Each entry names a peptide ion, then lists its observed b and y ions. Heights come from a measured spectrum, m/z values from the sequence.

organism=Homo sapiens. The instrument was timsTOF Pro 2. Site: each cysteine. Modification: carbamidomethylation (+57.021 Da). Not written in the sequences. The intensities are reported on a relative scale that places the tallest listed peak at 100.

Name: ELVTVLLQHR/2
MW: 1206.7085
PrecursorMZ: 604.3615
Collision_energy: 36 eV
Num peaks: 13
243.134 45 b2
312.178 45 y2
342.202 29 b3
440.236 59 y3
443.250 66 b4
553.320 58 y4
655.403 28 b6
666.405 100 y5
765.473 54 y6
768.487 45 b7
866.521 79 y7
965.589 45 y8
1078.673 29 y9

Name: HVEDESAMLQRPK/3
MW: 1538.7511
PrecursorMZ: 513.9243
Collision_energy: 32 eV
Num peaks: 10
366.177 26 b3
481.204 36 b4
528.325 76 y4
610.247 34 b5
641.409 100 y5
697.279 42 b6
768.316 16 b7
772.450 24 y6
843.487 21 y7
930.519 39 y8

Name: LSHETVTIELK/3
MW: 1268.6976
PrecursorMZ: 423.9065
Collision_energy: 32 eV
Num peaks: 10
260.197 84 y2
338.182 89 b3
389.239 51 y3
467.225 39 b4
502.324 100 y4
568.273 85 b5
603.371 42 y5
702.440 25 y6
768.389 54 b7
803.487 17 y7

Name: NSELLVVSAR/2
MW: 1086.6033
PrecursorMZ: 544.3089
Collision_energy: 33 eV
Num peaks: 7
333.188 100 y3
432.257 77 y4
531.325 87 y5
644.409 68 y6
757.493 61 y7
886.536 37 y8
973.568 44 y9

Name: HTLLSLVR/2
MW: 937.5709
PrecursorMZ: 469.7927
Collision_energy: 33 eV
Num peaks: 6
239.114 77 b2
352.198 58 b3
474.303 60 y4
587.388 48 y5
700.472 62 y6
801.519 100 y7

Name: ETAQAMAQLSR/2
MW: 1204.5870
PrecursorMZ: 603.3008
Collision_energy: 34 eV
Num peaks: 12
302.135 97 b3
375.235 89 y3
430.193 44 b4
501.230 52 b5
503.294 81 y4
574.331 100 y5
705.371 70 y6
776.408 89 y7
831.367 69 b8
904.467 34 y8
975.504 34 y9
1076.552 27 y10

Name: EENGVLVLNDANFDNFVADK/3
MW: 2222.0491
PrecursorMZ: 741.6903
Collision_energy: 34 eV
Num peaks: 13
333.177 73 y3
432.245 24 y4
478.230 100 y8^2+
628.283 66 y11^2+
693.357 37 y6
741.378 46 b7
808.384 55 y7
854.462 63 b8
955.452 29 y8
1083.532 17 b10
1140.532 37 y10
1255.559 20 y11
1369.602 21 y12

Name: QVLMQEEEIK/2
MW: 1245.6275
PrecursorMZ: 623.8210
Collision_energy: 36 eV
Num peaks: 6
260.197 100 y2
341.218 52 b3
472.259 21 b4
775.383 13 y6
906.424 16 y7
1019.508 39 y8

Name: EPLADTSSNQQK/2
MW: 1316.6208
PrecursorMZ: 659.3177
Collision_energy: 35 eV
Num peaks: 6
604.305 45 y5
691.337 46 y6
792.385 26 y7
907.412 100 y8
978.449 42 y9
1091.533 28 y10

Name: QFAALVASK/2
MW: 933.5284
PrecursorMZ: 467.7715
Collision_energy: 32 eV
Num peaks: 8
234.145 29 y2
305.182 69 y3
404.250 83 y4
418.208 44 b4
517.334 42 y5
588.372 43 y6
659.409 100 y7
806.477 26 y8

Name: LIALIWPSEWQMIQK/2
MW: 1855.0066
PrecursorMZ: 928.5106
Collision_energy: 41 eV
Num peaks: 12
275.171 100 y2
298.213 17 b3
388.255 46 y3
411.297 46 b4
519.296 45 y4
524.381 29 b5
710.460 34 b6
833.434 35 y6
1049.508 52 y8
1146.561 17 y9
1332.641 35 y10
1445.725 43 y11